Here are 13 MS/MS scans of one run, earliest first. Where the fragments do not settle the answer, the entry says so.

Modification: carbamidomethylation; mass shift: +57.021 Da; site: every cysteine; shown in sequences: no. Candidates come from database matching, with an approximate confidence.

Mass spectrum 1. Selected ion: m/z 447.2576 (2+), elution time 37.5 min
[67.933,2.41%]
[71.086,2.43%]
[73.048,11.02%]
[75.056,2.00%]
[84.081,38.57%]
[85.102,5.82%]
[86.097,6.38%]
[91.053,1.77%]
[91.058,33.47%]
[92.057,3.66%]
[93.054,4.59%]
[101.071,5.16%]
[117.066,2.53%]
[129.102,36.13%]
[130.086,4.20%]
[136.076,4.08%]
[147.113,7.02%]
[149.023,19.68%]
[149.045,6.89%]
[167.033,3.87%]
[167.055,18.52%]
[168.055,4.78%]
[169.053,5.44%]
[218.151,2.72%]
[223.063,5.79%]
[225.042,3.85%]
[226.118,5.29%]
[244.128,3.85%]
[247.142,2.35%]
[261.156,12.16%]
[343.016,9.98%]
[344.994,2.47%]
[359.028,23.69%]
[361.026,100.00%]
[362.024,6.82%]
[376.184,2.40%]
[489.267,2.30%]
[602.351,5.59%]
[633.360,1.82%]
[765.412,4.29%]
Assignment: KYLLDNK
Posterior probability: 0.90
Precursor mass error: -1.3 ppm; Matched intensity: 30%
Peak identities:
147.113 → y1
261.156 → y2
376.184 → y3
489.267 → y4
602.351 → y5
765.412 → y6
633.360 → b5
129.102 → y1-H2O
130.086 → y1-NH3
244.128 → y2-NH3
84.081 → Imm-K-NH3
86.097 → Imm-L/I
136.076 → Imm-Y

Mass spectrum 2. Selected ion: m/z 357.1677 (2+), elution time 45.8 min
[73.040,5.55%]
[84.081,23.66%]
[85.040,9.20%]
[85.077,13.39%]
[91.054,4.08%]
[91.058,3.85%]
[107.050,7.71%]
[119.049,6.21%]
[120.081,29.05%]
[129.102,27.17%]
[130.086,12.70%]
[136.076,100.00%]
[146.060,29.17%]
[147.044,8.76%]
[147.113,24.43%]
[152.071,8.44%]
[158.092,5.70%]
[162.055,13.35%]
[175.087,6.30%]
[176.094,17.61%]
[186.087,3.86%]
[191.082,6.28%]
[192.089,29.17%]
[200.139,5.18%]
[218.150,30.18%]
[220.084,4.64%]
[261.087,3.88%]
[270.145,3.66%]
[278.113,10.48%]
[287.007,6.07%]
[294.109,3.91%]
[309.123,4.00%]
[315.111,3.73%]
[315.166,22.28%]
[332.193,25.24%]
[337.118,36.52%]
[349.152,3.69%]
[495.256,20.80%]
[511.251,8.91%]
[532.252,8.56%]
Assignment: YGGAAM[Oxidation]K
Posterior probability: 0.95
Precursor mass error: -0.8 ppm; Matched intensity: 34%
Peak identities:
147.113 → y1
278.113 → b3
349.152 → b4
129.102 → y1-H2O
130.086 → y1-NH3
186.087 → internal GGA
84.081 → Imm-K-NH3
136.076 → Imm-Y

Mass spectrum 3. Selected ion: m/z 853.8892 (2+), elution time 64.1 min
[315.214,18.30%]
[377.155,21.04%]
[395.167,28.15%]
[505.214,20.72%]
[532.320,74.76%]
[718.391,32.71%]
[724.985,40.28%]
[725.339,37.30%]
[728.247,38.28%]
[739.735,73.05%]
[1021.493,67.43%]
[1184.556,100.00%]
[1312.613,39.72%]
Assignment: EQHQYTSDGEPLFR
Posterior probability: 0.90
Precursor mass error: -3.4 ppm; Matched intensity: 71%
Peak identities:
532.320 → y4
718.391 → y6
1021.493 → y9
1184.556 → y10
1312.613 → y11
725.339 → y12++
395.167 → b3
377.155 → b3-H2O
505.214 → b4-H2O

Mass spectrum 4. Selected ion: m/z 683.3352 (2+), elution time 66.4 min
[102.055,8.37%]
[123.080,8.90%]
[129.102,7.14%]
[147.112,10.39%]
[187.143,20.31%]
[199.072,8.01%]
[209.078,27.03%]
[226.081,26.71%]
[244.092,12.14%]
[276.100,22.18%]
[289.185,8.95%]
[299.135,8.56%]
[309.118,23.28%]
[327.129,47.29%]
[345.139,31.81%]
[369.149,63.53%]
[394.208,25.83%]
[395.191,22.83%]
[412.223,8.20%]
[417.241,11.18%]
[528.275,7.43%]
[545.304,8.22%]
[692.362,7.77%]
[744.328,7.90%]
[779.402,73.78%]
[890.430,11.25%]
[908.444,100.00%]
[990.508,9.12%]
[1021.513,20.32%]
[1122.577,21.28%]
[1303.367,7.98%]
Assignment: ENTIESFQQAAK
Posterior probability: 0.99
Precursor mass error: -1.0 ppm; Matched intensity: 58%
Peak identities:
147.112 → y1
289.185 → y3
417.241 → y4
545.304 → y5
692.362 → y6
779.402 → y7
908.444 → y8
1122.577 → y10
244.092 → b2
345.139 → b3
129.102 → y1-H2O
528.275 → y5-NH3
890.430 → y8-H2O
226.081 → b2-H2O
327.129 → b3-H2O
102.055 → a1

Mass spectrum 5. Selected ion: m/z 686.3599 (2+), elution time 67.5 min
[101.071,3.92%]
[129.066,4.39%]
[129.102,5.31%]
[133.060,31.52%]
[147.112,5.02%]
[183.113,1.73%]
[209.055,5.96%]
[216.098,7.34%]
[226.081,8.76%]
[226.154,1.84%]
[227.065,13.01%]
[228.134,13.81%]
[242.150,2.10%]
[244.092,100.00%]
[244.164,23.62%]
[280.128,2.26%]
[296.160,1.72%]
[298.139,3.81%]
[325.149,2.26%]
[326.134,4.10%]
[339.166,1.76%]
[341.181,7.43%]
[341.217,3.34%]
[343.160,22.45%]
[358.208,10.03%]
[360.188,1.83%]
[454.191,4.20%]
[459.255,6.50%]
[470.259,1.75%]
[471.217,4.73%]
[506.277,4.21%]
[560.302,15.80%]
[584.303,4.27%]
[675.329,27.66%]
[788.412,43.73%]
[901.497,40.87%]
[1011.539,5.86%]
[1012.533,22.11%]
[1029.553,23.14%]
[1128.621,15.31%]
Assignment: DQVQLLDTTNPK
Posterior probability: 0.99
Precursor mass error: +0.8 ppm; Matched intensity: 89%
Peak identities:
147.112 → y1
244.164 → y2
358.208 → y3
459.255 → y4
560.302 → y5
675.329 → y6
788.412 → y7
901.497 → y8
1029.553 → y9
1128.621 → y10
244.092 → b2
343.160 → b3
471.217 → b4
584.303 → b5
129.102 → y1-H2O
226.154 → y2-H2O
341.181 → y3-NH3
1011.539 → y9-H2O
1012.533 → y9-NH3
506.277 → y9-H2O++
226.081 → b2-H2O
227.065 → b2-NH3
325.149 → b3-H2O
326.134 → b3-NH3
454.191 → b4-NH3
216.098 → a2
228.134 → internal QV
242.150 → internal QL
341.217 → internal VQL
470.259 → internal QLLD
101.071 → Imm-Q

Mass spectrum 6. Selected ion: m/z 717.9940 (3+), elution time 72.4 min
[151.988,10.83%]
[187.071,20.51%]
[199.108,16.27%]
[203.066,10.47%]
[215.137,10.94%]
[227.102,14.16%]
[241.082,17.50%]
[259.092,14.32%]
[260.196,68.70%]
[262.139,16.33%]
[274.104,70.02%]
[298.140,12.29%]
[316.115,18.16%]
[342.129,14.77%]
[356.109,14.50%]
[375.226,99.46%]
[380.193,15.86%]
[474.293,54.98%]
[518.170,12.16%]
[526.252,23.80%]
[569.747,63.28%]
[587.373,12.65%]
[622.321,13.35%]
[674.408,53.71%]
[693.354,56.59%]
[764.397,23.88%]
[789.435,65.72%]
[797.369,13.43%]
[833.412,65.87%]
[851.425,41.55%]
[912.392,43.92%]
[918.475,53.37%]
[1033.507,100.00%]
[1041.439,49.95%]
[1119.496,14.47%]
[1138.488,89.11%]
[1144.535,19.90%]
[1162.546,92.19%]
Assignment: IHELEAASYPEDEAATYDK
Posterior probability: 0.99
Precursor mass error: -2.0 ppm; Matched intensity: 39%
Peak identities:
262.139 → y2
526.252 → y4
797.369 → y7
912.392 → y8
1041.439 → y9
1138.488 → y10
569.747 → y10++
380.193 → b3
622.321 → b5
693.354 → b6
764.397 → b7
851.425 → b8
833.412 → b8-H2O
316.115 → internal DEA
342.129 → internal PED
Further peaks fit a co-eluting peptide: SGEEDEDSLVDLK (2+), giving y2 260.196, b3 274.104, y3 375.226, y4 474.293, b5 518.170, y5 587.373, y6 674.408, y7 789.435, y8 918.475, y9 1033.507, y10 1162.546

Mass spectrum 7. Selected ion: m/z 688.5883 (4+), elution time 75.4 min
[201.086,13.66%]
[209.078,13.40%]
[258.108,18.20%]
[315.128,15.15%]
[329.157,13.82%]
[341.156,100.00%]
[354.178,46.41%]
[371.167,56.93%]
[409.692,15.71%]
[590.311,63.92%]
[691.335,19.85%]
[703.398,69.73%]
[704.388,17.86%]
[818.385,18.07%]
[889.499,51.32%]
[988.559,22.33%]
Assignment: LRGESM[Oxidation]QAAADAQPSSM[Oxidation]VSVIGLDSAK
Posterior probability: 0.60
Peak identities:
590.311 → y6
703.398 → y7
889.499 → y9
988.559 → y10
818.385 → b7
409.692 → b7++
258.108 → internal AAD
315.128 → internal DAQ

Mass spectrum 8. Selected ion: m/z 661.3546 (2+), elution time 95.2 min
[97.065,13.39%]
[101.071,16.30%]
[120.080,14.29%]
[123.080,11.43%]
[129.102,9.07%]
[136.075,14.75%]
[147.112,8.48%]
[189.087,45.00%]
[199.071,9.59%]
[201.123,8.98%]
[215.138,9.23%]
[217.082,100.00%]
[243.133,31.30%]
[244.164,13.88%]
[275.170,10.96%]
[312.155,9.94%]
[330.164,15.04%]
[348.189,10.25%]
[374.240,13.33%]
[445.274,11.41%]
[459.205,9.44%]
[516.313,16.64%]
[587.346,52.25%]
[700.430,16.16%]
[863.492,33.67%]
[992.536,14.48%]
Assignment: SELEYIAAAVQK
Posterior probability: 0.99
Precursor mass error: +1.6 ppm; Matched intensity: 88%
Peak identities:
147.112 → y1
275.170 → y2
374.240 → y3
445.274 → y4
516.313 → y5
587.346 → y6
700.430 → y7
863.492 → y8
992.536 → y9
217.082 → b2
330.164 → b3
459.205 → b4
129.102 → y1-H2O
199.071 → b2-H2O
312.155 → b3-H2O
189.087 → a2
215.138 → internal EL-CO
243.133 → internal EL
348.189 → internal YIA
101.071 → Imm-Q
136.075 → Imm-Y

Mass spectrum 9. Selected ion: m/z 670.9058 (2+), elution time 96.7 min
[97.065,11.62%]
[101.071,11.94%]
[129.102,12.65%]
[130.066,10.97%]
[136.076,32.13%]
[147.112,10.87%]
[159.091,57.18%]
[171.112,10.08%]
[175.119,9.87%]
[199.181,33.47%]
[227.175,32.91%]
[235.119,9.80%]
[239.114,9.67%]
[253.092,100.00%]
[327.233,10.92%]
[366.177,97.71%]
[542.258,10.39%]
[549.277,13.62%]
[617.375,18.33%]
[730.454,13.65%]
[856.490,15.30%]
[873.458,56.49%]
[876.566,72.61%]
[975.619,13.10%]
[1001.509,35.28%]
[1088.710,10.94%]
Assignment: DHLVPHVLGLIK
Posterior probability: 0.90
Precursor mass error: -0.4 ppm; Matched intensity: 59%
Peak identities:
147.112 → y1
876.566 → y8
975.619 → y9
1088.710 → y10
253.092 → b2
366.177 → b3
129.102 → y1-H2O
171.112 → internal LG
199.181 → internal LI-CO
227.175 → internal LI
235.119 → internal PH
617.375 → internal PHVLGL

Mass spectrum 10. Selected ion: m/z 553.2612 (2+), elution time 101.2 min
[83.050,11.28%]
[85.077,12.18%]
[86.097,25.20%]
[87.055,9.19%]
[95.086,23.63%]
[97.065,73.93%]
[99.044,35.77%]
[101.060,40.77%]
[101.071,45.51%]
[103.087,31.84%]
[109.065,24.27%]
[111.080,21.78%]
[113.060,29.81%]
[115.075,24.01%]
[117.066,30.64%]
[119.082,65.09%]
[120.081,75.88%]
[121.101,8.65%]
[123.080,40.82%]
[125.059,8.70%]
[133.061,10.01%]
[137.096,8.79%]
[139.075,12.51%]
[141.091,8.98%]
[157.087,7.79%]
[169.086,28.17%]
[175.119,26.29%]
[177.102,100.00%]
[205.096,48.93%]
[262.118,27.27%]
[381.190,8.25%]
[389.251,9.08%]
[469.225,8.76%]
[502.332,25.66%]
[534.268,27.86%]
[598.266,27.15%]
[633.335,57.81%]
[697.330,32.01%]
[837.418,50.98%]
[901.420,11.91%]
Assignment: GFGFVEFM[Oxidation]R
Posterior probability: 0.99
Precursor mass error: +1.4 ppm; Matched intensity: 42%
Peak identities:
175.119 → y1
469.225 → y3
598.266 → y4
697.330 → y5
901.420 → y7
205.096 → b2
262.118 → b3
534.268 → y4-CH4SO
633.335 → y5-CH4SO
837.418 → y7-CH4SO
177.102 → a2
120.081 → Imm-F

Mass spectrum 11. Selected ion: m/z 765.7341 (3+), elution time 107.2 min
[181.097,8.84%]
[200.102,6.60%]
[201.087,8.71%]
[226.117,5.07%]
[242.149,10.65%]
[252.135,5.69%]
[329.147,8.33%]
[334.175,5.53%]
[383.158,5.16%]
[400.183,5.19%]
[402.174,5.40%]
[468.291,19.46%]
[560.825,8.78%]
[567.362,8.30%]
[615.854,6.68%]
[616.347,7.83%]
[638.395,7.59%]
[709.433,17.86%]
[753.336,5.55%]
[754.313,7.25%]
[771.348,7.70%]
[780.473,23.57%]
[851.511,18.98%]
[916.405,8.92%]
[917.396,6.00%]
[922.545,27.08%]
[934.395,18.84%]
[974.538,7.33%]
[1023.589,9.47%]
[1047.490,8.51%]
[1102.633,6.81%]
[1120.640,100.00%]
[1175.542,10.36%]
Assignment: QAAEQWGYIQPTAAAAAVHALK
Posterior probability: 0.99
Precursor mass error: -0.1 ppm; Matched intensity: 92%
Peak identities:
468.291 → y4
567.362 → y5
638.395 → y6
709.433 → y7
780.473 → y8
851.511 → y9
922.545 → y10
1023.589 → y11
1120.640 → y12
560.825 → y12++
200.102 → b2
400.183 → b4
771.348 → b7
934.395 → b8
1047.490 → b9
1175.542 → b10
1102.633 → y12-H2O
615.854 → y13-H2O++
616.347 → y13-NH3++
383.158 → b4-NH3
753.336 → b7-H2O
754.313 → b7-NH3
916.405 → b8-H2O
201.087 → internal AE
226.117 → internal QP
242.149 → internal IQ
329.147 → internal AEQ
334.175 → internal GYI

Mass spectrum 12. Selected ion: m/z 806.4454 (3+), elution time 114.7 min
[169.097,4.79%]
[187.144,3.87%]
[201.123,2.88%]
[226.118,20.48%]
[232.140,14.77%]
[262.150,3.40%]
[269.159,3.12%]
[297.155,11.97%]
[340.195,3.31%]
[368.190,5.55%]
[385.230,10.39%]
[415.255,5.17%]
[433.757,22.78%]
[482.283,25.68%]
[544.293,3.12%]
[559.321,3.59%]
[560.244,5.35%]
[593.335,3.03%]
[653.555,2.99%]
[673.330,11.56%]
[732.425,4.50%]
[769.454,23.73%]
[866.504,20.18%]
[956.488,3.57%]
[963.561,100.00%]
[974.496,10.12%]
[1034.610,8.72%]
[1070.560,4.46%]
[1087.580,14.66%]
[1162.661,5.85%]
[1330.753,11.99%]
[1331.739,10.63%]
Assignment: LTVTPNYGQLPAGAAPPPLVLDGR
Posterior probability: 0.90
Precursor mass error: +1.2 ppm; Matched intensity: 91%
Peak identities:
232.140 → y2
559.321 → y5
769.454 → y7
385.230 → y7++
866.504 → y8
433.757 → y8++
963.561 → y9
482.283 → y9++
1034.610 → y10
1162.661 → y12
1330.753 → y14
415.255 → b4
974.496 → b9
1087.580 → b10
956.488 → b9-H2O
1070.560 → b10-NH3
187.144 → a2
169.097 → internal PA
201.123 → internal TV
226.118 → internal PAG
297.155 → internal PAGA
368.190 → internal PAGAA
560.244 → internal PNYGQ
673.330 → internal PNYGQL

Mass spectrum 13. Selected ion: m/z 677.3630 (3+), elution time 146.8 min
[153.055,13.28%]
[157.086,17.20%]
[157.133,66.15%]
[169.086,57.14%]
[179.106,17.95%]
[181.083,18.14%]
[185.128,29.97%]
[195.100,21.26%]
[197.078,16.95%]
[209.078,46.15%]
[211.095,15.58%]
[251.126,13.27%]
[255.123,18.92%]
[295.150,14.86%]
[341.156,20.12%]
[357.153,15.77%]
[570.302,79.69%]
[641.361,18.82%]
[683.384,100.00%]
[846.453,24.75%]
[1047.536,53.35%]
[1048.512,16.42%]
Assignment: ALAGTQVAGTLNSYLTFFR
Posterior probability: 0.90
Precursor mass error: +1.9 ppm; Matched intensity: 54%
Peak identities:
570.302 → y4
683.384 → y5
846.453 → y6
1047.536 → y8
185.128 → b2
641.361 → b7
157.133 → a2

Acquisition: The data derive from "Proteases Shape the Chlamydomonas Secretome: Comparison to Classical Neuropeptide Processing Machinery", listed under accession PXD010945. The sample material stems from Chlamydomonas reinhardtii. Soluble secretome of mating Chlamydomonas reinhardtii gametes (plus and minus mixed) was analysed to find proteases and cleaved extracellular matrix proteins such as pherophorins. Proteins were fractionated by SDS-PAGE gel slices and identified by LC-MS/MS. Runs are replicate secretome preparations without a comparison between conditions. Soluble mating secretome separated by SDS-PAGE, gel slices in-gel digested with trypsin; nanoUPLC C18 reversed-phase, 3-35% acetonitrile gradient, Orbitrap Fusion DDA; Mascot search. Digested with trypsin. Instrument: Orbitrap Fusion.